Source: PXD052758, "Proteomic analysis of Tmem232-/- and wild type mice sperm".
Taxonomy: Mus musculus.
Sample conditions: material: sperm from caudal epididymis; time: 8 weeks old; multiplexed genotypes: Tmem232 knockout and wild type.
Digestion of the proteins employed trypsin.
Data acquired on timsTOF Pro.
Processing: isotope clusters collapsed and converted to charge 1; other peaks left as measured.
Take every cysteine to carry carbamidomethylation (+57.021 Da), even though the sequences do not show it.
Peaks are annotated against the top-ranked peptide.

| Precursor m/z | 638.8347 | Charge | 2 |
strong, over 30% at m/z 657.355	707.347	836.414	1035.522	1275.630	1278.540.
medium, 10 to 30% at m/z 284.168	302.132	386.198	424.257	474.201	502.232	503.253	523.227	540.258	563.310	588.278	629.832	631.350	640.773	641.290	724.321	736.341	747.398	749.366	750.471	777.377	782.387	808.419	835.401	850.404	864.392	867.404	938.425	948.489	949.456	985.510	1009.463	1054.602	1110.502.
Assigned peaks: 523.23 y4+; 707.35 y6+; 835.40 y7+; 948.49 y8+; 1035.52 y9+; 424.26 b4-H2O+; 629.83 parent-H2O++
Best hit: LQSLQALSCTR - 99%
Precursor mass error: -4.4 ppm
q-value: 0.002
Protein: Tubulin-specific chaperone E (Tbce, Q8CIV8)
Location: 332-342
Organism: Mus musculus
Measured neutral mass: 1275.655 Da
Residues whose order the peaks leave open: L1-Q2, A6-L7, S8-R11